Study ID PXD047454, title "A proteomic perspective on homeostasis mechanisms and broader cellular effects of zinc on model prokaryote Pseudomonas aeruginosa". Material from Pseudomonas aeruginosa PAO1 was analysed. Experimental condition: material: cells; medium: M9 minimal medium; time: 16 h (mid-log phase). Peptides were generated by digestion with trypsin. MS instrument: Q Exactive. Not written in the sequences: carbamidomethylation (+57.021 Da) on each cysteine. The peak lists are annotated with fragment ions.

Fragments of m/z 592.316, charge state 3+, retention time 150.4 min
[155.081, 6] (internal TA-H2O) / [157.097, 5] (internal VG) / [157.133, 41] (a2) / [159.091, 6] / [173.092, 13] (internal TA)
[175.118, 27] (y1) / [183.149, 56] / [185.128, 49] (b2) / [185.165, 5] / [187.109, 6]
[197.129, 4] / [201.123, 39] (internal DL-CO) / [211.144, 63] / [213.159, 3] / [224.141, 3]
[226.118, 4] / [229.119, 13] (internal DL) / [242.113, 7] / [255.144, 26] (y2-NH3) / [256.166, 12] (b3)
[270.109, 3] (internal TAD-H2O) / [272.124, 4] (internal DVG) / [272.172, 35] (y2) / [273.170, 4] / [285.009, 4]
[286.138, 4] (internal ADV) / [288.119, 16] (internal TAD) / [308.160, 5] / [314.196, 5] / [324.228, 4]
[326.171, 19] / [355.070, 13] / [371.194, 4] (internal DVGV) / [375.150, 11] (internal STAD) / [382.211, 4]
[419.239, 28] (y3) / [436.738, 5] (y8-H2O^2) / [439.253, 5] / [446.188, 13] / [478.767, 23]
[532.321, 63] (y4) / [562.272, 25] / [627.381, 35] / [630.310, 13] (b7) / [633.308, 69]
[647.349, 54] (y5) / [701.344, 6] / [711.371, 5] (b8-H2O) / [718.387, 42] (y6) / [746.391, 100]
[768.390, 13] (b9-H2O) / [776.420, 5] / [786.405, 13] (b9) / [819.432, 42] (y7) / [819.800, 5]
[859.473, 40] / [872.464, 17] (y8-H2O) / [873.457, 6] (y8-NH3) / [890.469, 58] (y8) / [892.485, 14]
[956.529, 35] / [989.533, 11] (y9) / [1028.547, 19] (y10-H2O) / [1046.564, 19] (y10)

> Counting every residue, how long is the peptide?
A total of 18 residues.

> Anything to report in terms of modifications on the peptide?
No, there is none to report.

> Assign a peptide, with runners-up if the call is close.
LAASTADVGVATADLFPR (almost certain, 99%)

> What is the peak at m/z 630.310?
It is b7 at m/z 630.310: the first 7 residues (LAASTAD), charge 1+.

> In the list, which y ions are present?
y1, y2, y3, y4, y5, y6, y7, y8, y9 and y10.

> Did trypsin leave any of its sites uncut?
None.

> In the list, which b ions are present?
b2, b3, b7 and b9.